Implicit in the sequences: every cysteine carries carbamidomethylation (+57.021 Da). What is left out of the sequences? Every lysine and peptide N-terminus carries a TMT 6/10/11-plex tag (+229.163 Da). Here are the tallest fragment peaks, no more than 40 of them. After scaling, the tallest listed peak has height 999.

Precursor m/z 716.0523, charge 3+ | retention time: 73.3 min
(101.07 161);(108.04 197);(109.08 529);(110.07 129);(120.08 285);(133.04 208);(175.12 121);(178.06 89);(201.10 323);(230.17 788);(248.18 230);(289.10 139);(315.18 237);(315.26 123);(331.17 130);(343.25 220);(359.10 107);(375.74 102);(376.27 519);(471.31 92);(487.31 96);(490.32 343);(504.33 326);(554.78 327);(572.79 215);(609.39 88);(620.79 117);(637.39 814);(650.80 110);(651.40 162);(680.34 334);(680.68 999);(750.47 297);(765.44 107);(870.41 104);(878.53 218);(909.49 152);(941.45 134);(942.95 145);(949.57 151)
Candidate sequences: {"IFFIQACQGSNFQK": "99%"}
Elemental formula: C93[13C]8H154N22[15N]2O25S
Calculated mass: 2145.1447 Da
Error: -4.5 ppm
Share of listed intensity explained: 51%
Cleavages seen: 11 of 13
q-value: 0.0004
Protein: Caspase-8 (Casp8, O89110)
Species: Mus musculus
Labelled peaks: b3 637.39; intact tag 230.17; y1 376.27; b2 490.32; y2 504.33; b4 750.47; immonium F 120.08; b1 343.25; b5 878.53; immonium C(cam) 133.04; y3 651.40; immonium Q 101.07; y6 909.49; b6 949.57; a1 315.26; y4 765.44; y2-NH3 487.31; a3 609.39

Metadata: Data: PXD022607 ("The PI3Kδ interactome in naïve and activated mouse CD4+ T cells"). The material is from Mus musculus. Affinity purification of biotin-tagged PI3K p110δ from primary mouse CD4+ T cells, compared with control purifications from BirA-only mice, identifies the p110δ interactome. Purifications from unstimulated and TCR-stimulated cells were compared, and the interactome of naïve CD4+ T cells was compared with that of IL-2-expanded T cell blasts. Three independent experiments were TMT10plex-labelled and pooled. Experimental condition: material: CD4+ T cell blasts; extract: streptavidin affinity purification; mixed: p110δ-AviTag vs control pull-down, unstimulated vs TCR-stimulated. Proteolysis: trypsin. Instrument used: Q Exactive Plus. Fragmentation used: HCD.